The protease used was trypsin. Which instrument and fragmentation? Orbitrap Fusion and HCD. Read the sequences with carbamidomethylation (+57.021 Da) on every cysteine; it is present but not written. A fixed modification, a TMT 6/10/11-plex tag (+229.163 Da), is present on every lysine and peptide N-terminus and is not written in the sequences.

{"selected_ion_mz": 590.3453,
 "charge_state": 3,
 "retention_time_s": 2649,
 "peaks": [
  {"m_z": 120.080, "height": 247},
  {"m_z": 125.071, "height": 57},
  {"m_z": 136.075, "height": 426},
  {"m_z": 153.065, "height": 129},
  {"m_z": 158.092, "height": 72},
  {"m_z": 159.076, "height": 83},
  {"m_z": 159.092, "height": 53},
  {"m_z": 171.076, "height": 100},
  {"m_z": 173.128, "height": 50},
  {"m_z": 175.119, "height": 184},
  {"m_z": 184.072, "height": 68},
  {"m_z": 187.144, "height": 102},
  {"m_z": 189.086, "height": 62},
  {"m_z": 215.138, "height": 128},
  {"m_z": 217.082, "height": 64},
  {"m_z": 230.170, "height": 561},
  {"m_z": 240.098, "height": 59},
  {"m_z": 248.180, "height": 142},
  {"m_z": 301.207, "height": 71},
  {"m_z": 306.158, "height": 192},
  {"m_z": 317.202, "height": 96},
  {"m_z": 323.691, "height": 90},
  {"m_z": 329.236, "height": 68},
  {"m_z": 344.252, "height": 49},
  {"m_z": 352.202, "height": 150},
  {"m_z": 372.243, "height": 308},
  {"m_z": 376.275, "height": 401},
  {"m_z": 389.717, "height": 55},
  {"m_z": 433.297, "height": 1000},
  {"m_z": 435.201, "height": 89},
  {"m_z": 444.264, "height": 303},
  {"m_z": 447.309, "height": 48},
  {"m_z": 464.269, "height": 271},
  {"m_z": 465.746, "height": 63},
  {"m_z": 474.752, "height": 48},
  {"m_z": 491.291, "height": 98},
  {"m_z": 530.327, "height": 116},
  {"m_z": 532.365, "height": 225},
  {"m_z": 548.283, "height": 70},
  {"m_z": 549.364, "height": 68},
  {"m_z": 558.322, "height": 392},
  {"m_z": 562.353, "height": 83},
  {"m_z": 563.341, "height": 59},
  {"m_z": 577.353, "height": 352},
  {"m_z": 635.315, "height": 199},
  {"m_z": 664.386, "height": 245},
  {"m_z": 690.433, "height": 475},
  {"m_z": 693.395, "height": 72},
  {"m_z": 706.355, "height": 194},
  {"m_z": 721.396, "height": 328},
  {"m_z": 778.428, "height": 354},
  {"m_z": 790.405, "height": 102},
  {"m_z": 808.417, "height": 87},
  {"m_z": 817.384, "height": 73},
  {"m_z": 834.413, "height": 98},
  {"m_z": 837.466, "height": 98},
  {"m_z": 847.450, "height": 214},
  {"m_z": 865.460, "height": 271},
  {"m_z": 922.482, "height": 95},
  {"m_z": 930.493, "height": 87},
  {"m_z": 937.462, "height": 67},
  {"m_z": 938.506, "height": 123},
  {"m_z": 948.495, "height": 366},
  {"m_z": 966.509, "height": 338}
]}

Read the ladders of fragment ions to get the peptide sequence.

Precursor (3+) at m/z 590.3453: neutral mass 1768.014 Da.

y series, C-terminal residue first, counted from water plus a proton (19.018):
y1 376.275: +357.257 = K(+229.16)
y2 433.297: +57.022 = G
y3 532.365: +99.068 = V
y5 690.433: +158.068 = a gap (could be A + S, or G + T, in either order)
MH+ minus the last y ion: 1078.59 = a stretch of undetermined residues

b ladder (N-terminus first), start = proton (1.007):
b1 317.202: +316.195 = S with the terminal +229.16
b2 464.269: +147.067 = F
b3 577.353: +113.084 = L/I
b4 664.386: +87.033 = S
b(n) 778.428: +114.042 = possibly N, or G + G
b(n) 865.460: +87.032 = S
b(n) 966.509: +101.049 = T

b 966.509 plus y 690.433 differs from the neutral mass plus two protons by 113.09 = L/I

Sequence with mass gaps: SFLS{114.042}STL{158.068}VGK. I and L are not distinguished.

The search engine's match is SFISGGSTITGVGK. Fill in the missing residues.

GG weighs 114.043, for the gap of 114.042.
TG weighs 158.069, for the gap of 158.068.
The peptide's calculated mass is 1768.014 Da.

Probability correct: 99%
Annotated peaks:
* 376.275 = y1 +K
* 433.297 = y2 +G
* 532.365 = y3 +V
* 690.433 = y5 +TG
* 317.202 = b1 +S
* 464.269 = b2 +F
* 577.353 = b3 +I
* 664.386 = b4 +S
* 778.428 = b6 +GG
* 865.460 = b7 +S
* 966.509 = b8 +T
* 847.450 = b7-H2O
* 948.495 = b8-H2O
* 549.364 = a3
* 837.466 = a7
* 159.076 = internal TG
* 171.076 = internal ST-H2O
* 187.144 = internal TI-CO
* 189.086 = internal ST
* 215.138 = internal TI
* 120.080 = immonium F
* 230.170 = intact tag